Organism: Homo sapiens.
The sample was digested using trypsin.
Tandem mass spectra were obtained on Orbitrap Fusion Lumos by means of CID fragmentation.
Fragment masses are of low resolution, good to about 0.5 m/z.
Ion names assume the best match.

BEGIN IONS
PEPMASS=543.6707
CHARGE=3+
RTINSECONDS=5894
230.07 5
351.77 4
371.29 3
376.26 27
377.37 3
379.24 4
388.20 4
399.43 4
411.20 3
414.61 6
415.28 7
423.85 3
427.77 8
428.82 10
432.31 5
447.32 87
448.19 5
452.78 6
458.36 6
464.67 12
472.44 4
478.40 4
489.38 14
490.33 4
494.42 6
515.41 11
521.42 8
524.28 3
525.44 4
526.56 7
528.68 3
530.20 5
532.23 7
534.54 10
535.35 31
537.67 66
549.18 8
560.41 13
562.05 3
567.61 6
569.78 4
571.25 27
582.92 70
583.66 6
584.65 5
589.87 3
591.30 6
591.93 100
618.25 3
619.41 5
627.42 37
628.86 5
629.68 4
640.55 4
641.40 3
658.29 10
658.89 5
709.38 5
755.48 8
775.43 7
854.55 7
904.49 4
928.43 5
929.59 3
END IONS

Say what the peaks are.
[(376.26, "y1 +K[TMT6plex]"), (447.32, "y2 +A"), (560.41, "y3 +L"), (775.43, "y5 +NT"), (494.42, "y7 2+ +IV"), (755.48, "b5"), (854.55, "b6 +V"), (427.77, "b6 2+"), (535.35, "b8 2+ +NT"), (591.93, "b9 2+ +L"), (627.42, "b10 2+ +A"), (428.82, "y6-H2O 2+"), (582.92, "b9-H2O 2+"), (537.67, "p-H2O 3+"), (377.37, "y1 iso1"), (448.19, "y2 iso1")]

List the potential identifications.
[TMT6plex]-LSDPIVNTLAK[TMT6plex] - 0.99

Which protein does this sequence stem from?
S-phase kinase-associated protein 2 (SKP2, Q13309), residues 218 to 228.

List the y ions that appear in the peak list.
y1, y2, y3, y5 and y7.